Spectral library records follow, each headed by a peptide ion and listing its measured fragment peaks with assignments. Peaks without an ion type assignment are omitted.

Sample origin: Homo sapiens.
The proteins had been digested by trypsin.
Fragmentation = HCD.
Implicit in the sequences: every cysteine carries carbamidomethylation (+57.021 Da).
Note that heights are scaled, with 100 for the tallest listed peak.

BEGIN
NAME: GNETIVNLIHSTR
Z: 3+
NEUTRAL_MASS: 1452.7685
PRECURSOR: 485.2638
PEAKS
110.072: 13 "H immonium"
155.045: 43 "b2-NH3"
172.071: 65 "b2"
175.119: 11 "y1"
187.144: 43 "int TI-CO"
214.119: 21 "int VN"
215.139: 24 "int TI"
250.632: 13 "y4++"
284.088: 29 "b3-NH3"
301.113: 23 "b3"
327.202: 23 "int IVN"
363.199: 28 "y3"
420.736: 50 "y7++"
470.272: 92 "y8++"
500.257: 100 "y4"
526.813: 70 "y9++"
577.339: 44 "y10++"
613.341: 67 "y5"
641.857: 12 "y11++"
726.425: 34 "y6"
840.469: 64 "y7"
939.531: 41 "y8"
END
Est. probability: 0.99

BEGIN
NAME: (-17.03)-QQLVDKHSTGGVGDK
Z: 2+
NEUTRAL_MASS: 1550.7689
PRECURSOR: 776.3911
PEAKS
110.071: 14 "H immonium"
129.102: 56 "y1-H2O"
130.086: 16 "y1-NH3"
147.112: 30 "y1"
240.097: 33 "b2"
244.129: 19 "y2-H2O"
262.140: 18 "y2"
319.160: 48 "y3"
325.186: 37 "a3"
328.187: 12 "int LVD"
353.181: 97 "b3"
424.256: 15 "a4"
429.204: 11 "y9++"
452.249: 22 "b4"
493.256: 31 "y10++"
532.271: 24 "y6"
550.768: 19 "y11++"
600.303: 16 "y12++"
633.319: 29 "y7"
656.844: 24 "y13++"
703.337: 50 "b14++"
720.351: 73 "y8"
767.384: 61 "parent-H2O++"
814.419: 56 "b7-H2O"
839.402: 22 "y9-H2O"
857.409: 100 "y9"
919.465: 11 "b8"
985.508: 29 "y10"
1100.529: 63 "y11"
1134.551: 10 "b11"
1199.606: 18 "y12"
1233.618: 24 "b12"
1405.670: 16 "b14"
END
Est. probability: 0.99